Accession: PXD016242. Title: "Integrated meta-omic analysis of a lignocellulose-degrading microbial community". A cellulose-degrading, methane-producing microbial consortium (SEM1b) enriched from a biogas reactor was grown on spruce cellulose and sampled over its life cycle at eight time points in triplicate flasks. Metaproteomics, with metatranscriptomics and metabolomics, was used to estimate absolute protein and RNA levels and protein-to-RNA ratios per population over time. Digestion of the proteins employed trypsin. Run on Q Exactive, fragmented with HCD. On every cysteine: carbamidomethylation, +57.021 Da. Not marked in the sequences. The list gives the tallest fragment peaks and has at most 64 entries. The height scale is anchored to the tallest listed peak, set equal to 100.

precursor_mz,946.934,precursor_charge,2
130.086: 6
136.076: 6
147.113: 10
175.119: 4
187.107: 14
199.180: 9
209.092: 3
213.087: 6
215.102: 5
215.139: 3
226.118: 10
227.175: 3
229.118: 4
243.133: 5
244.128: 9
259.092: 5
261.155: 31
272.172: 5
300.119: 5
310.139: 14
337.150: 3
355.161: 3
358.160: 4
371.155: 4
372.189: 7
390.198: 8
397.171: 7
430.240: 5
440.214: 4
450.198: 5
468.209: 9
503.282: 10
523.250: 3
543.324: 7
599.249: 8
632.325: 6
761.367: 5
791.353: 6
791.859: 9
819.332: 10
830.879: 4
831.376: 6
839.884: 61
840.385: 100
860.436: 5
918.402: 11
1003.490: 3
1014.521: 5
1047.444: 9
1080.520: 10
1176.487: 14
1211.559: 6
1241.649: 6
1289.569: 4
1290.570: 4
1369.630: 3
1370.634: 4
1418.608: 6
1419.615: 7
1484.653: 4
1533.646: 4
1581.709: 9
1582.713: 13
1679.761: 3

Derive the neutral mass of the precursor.
Neutral mass: 1891.853 Da; formula: (m/z − 1.00728) × 2.

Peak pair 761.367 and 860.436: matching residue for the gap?
A residue mass of 99.068, that of valine (V), matches the observed gap of 99.069.

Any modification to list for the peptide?
Negative.

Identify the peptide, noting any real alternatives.
DVPPDSAMGYVEELENK [0.99]

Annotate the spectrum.
147.11 is y1, 261.16 is y2, 390.20 is y3, 503.28 is y4, 632.33 is y5, 761.37 is y6, 860.44 is y7, 1080.52 is y9, 1211.56 is y10, 1369.63 is y12, 1484.65 is y13, 1581.71 is y14, 791.35 is y14++, 839.88 is y15++, 215.10 is b2, 130.09 is y1-NH3, 244.13 is y2-NH3, 372.19 is y3-H2O, 830.88 is y15-H2O++, 831.38 is y15-NH3++, 187.11 is a2, 300.12 is PDS internal, 310.14 is PPD internal, 358.16 is VEE internal, 371.16 is PDSA internal, 397.17 is PPDS internal, 468.21 is PPDSA internal, 599.25 is PPDSAM internal, 136.08 is immonium Y, 791.86 is y14++ M+1, 840.39 is y15++ M+1, 1370.63 is y12 M+1, 1582.71 is y14 M+1

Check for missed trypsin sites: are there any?
None.